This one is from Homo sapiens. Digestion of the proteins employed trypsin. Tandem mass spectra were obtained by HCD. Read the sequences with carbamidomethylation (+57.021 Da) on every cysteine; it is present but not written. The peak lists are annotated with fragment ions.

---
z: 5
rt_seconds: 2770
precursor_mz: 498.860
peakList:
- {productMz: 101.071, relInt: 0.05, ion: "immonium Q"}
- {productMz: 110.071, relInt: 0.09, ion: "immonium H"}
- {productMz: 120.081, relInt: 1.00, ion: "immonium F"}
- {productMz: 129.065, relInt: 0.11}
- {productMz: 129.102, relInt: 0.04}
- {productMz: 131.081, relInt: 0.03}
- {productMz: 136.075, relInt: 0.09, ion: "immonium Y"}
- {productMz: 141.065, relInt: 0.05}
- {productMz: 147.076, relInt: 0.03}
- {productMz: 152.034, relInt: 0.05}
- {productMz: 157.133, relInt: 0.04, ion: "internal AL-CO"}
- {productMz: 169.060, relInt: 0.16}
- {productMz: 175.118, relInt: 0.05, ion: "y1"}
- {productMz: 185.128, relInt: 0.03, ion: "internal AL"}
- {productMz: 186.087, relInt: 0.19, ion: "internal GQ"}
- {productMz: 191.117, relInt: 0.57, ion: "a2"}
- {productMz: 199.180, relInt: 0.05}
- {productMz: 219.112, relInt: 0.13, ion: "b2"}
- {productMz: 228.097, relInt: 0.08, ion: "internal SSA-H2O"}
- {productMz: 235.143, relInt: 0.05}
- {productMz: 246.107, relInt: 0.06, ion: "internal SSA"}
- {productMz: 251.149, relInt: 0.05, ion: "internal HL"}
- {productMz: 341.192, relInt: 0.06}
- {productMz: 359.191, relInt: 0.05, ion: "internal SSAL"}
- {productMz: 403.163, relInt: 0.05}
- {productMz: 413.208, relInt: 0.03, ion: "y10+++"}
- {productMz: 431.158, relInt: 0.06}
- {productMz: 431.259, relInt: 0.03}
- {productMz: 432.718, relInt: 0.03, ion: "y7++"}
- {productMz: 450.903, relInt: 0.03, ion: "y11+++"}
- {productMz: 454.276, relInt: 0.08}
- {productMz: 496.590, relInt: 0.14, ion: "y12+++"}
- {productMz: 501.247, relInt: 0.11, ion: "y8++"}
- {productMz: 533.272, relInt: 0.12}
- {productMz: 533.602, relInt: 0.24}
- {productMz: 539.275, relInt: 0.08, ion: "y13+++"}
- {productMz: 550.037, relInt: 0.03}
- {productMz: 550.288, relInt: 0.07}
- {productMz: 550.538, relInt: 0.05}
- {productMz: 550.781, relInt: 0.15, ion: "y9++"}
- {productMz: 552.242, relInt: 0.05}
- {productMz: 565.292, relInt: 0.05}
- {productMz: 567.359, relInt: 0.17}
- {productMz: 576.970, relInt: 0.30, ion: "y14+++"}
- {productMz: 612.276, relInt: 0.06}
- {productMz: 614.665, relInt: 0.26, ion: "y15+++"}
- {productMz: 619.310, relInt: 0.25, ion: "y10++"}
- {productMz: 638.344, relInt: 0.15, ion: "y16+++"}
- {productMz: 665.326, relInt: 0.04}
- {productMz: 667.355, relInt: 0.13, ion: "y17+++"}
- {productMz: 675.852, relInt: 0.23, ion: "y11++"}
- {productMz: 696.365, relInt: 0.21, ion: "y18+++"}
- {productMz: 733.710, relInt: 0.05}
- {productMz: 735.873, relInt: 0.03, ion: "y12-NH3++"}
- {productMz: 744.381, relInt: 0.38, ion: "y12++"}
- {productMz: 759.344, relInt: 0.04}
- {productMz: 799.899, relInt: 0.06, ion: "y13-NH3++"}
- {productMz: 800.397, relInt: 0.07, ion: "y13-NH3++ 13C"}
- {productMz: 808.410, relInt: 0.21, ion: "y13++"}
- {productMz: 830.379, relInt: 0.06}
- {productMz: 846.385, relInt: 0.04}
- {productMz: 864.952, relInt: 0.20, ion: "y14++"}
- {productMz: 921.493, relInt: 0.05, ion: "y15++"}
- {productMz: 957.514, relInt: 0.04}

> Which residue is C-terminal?
R, arginine.

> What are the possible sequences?
AFGQSSALLQHLHVHSGERPYR [0.99]